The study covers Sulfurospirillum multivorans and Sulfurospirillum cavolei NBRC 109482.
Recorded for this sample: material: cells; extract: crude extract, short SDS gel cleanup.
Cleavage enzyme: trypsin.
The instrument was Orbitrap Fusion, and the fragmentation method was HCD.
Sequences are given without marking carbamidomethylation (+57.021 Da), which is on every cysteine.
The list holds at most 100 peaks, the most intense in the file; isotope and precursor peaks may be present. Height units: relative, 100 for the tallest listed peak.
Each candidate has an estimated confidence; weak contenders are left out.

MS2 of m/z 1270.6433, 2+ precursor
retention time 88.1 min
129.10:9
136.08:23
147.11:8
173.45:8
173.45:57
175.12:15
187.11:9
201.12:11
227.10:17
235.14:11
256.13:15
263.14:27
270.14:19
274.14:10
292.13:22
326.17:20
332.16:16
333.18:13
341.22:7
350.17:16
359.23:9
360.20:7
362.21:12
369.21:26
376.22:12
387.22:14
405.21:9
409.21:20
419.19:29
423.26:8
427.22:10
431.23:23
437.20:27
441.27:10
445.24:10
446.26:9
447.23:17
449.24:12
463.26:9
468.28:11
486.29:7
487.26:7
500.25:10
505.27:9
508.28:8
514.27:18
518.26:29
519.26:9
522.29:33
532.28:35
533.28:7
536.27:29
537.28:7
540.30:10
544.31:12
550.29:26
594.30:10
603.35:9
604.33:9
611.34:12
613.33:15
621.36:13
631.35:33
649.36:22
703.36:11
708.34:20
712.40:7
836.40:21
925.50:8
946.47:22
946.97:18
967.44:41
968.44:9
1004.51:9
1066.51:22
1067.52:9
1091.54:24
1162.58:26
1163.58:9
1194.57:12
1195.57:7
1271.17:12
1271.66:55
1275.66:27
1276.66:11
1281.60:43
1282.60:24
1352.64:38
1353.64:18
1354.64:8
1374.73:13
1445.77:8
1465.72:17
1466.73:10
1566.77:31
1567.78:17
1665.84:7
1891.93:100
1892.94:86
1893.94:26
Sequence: LSSVYVPEVTLASQVMQNFSNAR - 0.99
Modifications: none | Bonds covered: 18 of 22 | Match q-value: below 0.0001 | Order not shown by the fragments: L1-S2, S3-V4, P7-E8, N21-A22
Peaks accounted for: 175.12 [y1]; 360.20 [y3]; 447.23 [y4]; 594.30 [y5]; 708.34 [y6]; 836.40 [y7]; 967.44 [y8]; 1066.51 [y9]; 1194.57 [y10]; 1281.60 [y11]; 1352.64 [y12]; 1465.72 [y13]; 1566.77 [y14]; 1665.84 [y15]; 1891.93 [y17]; 946.47 [y17²⁺]; 201.12 [b2]; 387.22 [b4]; 550.29 [b5]; 649.36 [b6]; 270.14 [b3-H2O]; 369.21 [b4-H2O]; 532.28 [b5-H2O]; 631.35 [b6-H2O]; 359.23 [a4]; 522.29 [a5]; 621.36 [a6]; 187.11 [int. SV]; 227.10 [int. PE]; 235.14 [int. VY-CO]; 256.13 [int. SSV-H2O]; 263.14 [int. VY]; 274.14 [int. SSV]; 326.17 [int. VPE]; 332.16 [int. SVY-H2O]; 350.17 [int. SVY]; 362.21 [int. VYV]; 427.22 [int. PEVT]; 437.20 [int. SSVY]; 449.24 [int. SVYV]; 540.30 [int. PEVTL]; 611.34 [int. PEVTLA]; 136.08 [imm Y]; 533.28 [b5-H2O+i]; 946.97 [y17²⁺+i]; 968.44 [y8+i]; 1067.52 [y9+i]; 1195.57 [y10+i]; 1282.60 [y11+i]; 1353.64 [y12+i]; 1354.64 [y12+2i]; 1466.73 [y13+i]; 1567.78 [y14+i]; 1892.94 [y17+i]; 1893.94 [y17+2i]
Another precursor seems to contribute: YQLFNMANNAVLASGMIEQIGEK [z=2] - 147.11 [y1]; 292.13 [b2]; 333.18 [y3]; 405.21 [b3]; 446.26 [y4]; 703.36 [y6]; 1004.51 [y9]; 1091.54 [y10]; 1162.58 [y11]; 1275.66 [y12]; 1374.73 [y13]; 1445.77 [y14]